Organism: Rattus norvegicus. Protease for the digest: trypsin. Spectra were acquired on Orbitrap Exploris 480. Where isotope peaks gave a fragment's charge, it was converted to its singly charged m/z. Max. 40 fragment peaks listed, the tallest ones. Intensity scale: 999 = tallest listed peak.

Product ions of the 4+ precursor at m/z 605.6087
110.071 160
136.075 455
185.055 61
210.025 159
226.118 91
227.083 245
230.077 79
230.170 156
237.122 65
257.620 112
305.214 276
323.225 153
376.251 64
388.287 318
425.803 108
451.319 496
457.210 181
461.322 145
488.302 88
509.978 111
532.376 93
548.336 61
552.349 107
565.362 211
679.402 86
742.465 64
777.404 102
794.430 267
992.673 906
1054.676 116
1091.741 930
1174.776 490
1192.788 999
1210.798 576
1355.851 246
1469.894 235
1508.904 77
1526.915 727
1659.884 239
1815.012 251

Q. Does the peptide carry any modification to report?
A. Yes. What should be reported: a TMTpro tag on the N-terminus, a TMTpro tag on K1 and a TMTpro tag on K14.

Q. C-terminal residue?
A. Lysine (K).

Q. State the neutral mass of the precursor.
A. Computed: 2418.406 Da. Method: (m/z − 1.00728) × 4.

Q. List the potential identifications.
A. [TMTpro]-K[TMTpro]LAAVTYNGVDNNK[TMTpro] (high)

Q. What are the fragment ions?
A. 136.075 -> Imm-Y | 230.077 -> int(DN) | 305.214 -> whole tag | 425.803 -> b2^2 | 451.319 -> y1 | 461.322 -> b3^2 | 548.336 -> y2-NH3 | 565.362 -> y2 | 679.402 -> y3 | 777.404 -> y4-NH3 | 794.430 -> y4 | 992.673 -> b4 | 1091.741 -> b5 | 1174.776 -> b6-H2O | 1192.788 -> b6 | 1355.851 -> b7 | 1469.894 -> b8 | 1508.904 -> b9-H2O | 1526.915 -> b9